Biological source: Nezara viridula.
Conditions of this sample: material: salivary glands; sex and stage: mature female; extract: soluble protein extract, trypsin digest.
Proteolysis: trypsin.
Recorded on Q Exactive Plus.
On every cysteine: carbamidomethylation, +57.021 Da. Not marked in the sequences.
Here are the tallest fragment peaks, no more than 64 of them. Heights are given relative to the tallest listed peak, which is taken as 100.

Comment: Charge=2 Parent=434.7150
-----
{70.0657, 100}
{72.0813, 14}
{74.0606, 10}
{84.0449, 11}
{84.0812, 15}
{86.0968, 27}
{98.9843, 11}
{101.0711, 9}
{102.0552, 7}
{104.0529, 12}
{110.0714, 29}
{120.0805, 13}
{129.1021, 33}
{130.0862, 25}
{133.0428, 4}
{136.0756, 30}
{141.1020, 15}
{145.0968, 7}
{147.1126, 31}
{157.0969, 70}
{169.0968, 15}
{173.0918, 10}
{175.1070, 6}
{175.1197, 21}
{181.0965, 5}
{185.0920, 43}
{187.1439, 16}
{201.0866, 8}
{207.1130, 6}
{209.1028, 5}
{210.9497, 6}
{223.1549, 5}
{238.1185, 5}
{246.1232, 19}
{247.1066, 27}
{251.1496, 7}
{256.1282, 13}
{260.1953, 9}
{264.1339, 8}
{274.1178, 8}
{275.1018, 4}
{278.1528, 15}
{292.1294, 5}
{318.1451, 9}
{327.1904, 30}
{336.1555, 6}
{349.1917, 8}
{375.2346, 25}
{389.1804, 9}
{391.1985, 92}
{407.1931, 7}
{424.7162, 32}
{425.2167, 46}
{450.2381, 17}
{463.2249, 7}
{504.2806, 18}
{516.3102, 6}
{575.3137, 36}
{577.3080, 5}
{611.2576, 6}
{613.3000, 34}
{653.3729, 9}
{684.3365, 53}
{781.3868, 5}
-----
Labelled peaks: 147.11 [y(1)], 278.15 [y(2)], 349.19 [y(3)], 450.24 [y(4)], 613.30 [y(5)], 684.34 [y(6)], 781.39 [y(7)], 391.20 [y(7) 2+], 185.09 [b(2)], 256.13 [b(3)], 129.10 [y(1)-H2O], 130.09 [y(1)-NH3], 238.12 [b(3)-H2O], 157.10 [a(2)], 141.10 [internal PA-CO], 145.10 [internal TA-CO], 169.10 [internal PA], 173.09 [internal TA], 318.15 [internal AYT-H2O], 336.16 [internal AYT], 407.19 [internal AYTA], 70.07 [imm P], 74.06 [imm T], 84.08 [imm K-NH3], 104.05 [imm M], 136.08 [imm Y]
Best match: SPAYTAMK
Match probability: 99%
Next best: none
Modifications: none
Formula: C38H61N9O12S
Precursor mass error: -0.7 ppm
Cleavages seen: 7 of 7
Taxon: Nezara viridula
Residues the ladder does not order: none